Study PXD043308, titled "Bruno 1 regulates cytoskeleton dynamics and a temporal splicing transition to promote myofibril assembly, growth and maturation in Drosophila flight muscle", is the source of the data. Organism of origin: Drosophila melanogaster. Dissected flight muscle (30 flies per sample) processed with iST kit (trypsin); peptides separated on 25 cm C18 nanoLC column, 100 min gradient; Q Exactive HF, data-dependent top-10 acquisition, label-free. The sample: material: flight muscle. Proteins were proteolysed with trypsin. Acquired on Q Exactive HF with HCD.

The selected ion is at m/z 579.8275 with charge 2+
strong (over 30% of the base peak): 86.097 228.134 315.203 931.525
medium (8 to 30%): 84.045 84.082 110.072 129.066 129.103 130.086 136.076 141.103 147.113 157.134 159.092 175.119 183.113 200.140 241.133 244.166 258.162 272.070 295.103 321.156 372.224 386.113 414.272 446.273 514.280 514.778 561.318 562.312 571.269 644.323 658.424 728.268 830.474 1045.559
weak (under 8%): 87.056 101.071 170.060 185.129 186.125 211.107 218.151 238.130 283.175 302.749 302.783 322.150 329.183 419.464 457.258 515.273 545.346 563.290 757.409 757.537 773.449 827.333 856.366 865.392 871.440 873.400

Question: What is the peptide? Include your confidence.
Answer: INTGDLVNGKK 99%

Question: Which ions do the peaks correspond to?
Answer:
147.113,y1 +K
446.273,y4 +NGK
545.346,y5 +V
658.424,y6 +L
773.449,y7 +D
830.474,y8 +G
931.525,y9 +T
1045.559,y10 +N
228.134,b2 +IN
329.183,b3 +T
129.103,y1-18
130.086,y1-17
315.203,y3-17
457.258,y9-18^2
514.280,y10-18^2
514.778,y10-17^2
211.107,b2-17
200.140,a2
186.125,internal GK
84.082,immonium K-17
86.097,immonium L/I
87.056,immonium N

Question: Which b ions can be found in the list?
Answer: b2 and b3.

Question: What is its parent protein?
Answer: Peroxiredoxin-5 (Prx5, Q960M4), residues 55 to 65.